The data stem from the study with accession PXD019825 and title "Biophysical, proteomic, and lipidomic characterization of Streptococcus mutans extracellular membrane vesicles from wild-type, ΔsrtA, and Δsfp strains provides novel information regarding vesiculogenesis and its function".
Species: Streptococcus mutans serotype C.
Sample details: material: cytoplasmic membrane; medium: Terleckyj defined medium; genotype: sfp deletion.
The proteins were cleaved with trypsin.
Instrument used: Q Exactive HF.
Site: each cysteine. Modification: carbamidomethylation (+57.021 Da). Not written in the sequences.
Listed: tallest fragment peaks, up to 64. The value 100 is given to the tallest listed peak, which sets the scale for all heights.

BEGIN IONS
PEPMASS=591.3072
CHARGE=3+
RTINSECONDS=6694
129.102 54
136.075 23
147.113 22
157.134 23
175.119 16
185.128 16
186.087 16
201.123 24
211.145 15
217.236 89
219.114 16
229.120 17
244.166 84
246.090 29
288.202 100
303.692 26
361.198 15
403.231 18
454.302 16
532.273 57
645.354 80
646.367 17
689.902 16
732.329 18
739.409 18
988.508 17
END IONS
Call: VSIGLENADDLIEDLR (fairly confident, 90%)
Chemical formula: C75H126N20O29; Cleavages seen: 6 of 15; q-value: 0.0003; Taxon: Streptococcus mutans; Neutral mass: 1770.900 Da; Order not fixed by the main ion series: V1-A8, D9-L11
Labelled peaks: 175.119 (y1) | 288.202 (y2) | 403.231 (y3) | 532.273 (y4) | 645.354 (y5) | 988.508 (y8)